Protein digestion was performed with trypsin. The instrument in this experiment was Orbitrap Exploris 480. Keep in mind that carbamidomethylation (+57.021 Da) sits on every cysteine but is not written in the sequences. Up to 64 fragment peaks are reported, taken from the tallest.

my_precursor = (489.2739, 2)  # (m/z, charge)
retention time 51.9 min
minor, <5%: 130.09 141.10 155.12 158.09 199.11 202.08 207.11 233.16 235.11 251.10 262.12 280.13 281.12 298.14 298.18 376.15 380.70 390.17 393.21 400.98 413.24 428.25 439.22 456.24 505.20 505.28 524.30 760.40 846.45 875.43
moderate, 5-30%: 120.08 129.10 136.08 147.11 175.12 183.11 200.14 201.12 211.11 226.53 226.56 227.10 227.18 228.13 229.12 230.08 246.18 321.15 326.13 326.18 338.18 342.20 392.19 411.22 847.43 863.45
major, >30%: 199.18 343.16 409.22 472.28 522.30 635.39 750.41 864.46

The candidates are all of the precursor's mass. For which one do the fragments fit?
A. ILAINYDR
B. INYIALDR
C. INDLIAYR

Option C, INDLIAYR.

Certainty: almost certain, 99%
Peak annotations:
Y immonium	136.08
y1-NH3	158.09
y1	175.12
LI-CO internal	199.18
a2	200.14
DL-CO internal	201.12
ND-CO internal	202.08
AY-CO internal	207.11
b2-NH3	211.11
LI internal	227.18
b2	228.13
DL internal	229.12
ND internal	230.08
AY internal	235.11
y2-NH3	321.15
y2	338.18
DLI internal	342.20
b3	343.16
y3-NH3	392.19
y3	409.22
DLIA internal	413.24
a4	428.25
b4-NH3	439.22
b4	456.24
y4-NH3	505.28
y4	522.30
y5	635.39
y6	750.41
y7-H2O	846.45
y7-NH3	847.43
y7	864.46